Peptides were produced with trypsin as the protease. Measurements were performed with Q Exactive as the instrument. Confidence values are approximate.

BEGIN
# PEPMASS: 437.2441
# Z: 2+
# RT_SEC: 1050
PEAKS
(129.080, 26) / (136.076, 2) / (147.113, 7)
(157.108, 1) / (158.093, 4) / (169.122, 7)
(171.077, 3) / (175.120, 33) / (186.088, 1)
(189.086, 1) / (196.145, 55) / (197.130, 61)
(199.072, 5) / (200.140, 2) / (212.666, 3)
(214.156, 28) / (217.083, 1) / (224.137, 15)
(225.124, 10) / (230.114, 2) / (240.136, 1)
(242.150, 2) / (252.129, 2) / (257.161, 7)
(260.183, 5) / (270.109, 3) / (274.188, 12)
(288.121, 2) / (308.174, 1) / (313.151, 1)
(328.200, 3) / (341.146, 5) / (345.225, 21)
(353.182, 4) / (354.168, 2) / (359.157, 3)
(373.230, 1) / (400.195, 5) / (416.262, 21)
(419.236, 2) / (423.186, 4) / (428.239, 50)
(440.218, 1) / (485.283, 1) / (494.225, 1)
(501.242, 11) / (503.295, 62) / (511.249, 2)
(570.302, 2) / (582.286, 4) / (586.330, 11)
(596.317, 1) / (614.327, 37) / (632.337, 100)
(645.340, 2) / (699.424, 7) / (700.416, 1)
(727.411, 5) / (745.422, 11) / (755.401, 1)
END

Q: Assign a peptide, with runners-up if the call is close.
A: {"QIESAAVR": 0.99}

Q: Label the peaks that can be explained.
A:
157.108 y1-H2O
158.093 y1-NH3
175.120 y1
189.086 internal ES-CO
199.072 internal ES-H2O
214.156 a2
217.083 internal ES
224.137 b2-H2O
225.124 b2-NH3
230.114 internal SAA
242.150 b2
257.161 y2-NH3
270.109 internal ESA-H2O
274.188 y2
288.121 internal ESA
328.200 y3-NH3
345.225 y3
353.182 b3-H2O
354.168 b3-NH3
359.157 internal ESAA
416.262 y4
428.239 prec-H2O^2+
440.218 b4-H2O
485.283 y5-H2O
503.295 y5
511.249 b5-H2O
582.286 b6-H2O
614.327 y6-H2O
632.337 y6
727.411 y7-H2O
745.422 y7